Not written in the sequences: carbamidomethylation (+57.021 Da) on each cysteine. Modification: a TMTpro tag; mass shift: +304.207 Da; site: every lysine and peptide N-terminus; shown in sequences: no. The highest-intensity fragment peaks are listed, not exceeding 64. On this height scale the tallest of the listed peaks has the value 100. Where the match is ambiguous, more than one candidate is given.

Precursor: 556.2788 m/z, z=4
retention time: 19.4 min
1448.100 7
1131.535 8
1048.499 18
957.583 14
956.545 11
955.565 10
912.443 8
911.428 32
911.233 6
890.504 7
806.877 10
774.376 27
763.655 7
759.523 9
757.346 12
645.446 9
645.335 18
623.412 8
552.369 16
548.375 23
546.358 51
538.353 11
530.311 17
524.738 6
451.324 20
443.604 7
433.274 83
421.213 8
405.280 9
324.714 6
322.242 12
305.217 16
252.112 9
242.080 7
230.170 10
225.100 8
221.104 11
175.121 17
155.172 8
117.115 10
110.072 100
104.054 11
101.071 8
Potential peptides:
  QLVMNHM(ox)HHEDQQVR [favoured]
  QLVM(ox)NHMHHEDQQVR [outside chance]
These differ only in where the modification sits.
Protein match: V-type proton ATPase subunit H (Atp6v1h, Q8BVE3); Location: 435-449; Observed mass: 2221.086 Da
Annotated peaks, assuming the first: 101.071 = imm Q | 104.054 = imm M | 110.072 = imm H | 175.121 = y1 | 252.112 = internal NH | 305.217 = tag ion | 405.280 = a1 | 433.274 = b1 | 530.311 = y4 | 546.358 = b2 | 645.335 = y5 | 757.346 = y6-NH3 | 774.376 = y6 | 890.504 = b5 | 911.428 = y7 | 1048.499 = y8 | 1131.535 = y9-CH4SO

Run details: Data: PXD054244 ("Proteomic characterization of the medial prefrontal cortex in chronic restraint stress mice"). The sample comes from Mus musculus. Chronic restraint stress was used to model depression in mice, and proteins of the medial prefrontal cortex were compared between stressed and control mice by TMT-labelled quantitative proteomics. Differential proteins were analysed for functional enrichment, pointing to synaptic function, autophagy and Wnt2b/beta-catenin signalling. Protein cleavage by trypsin. Mass spectrometer: Orbitrap Fusion Lumos.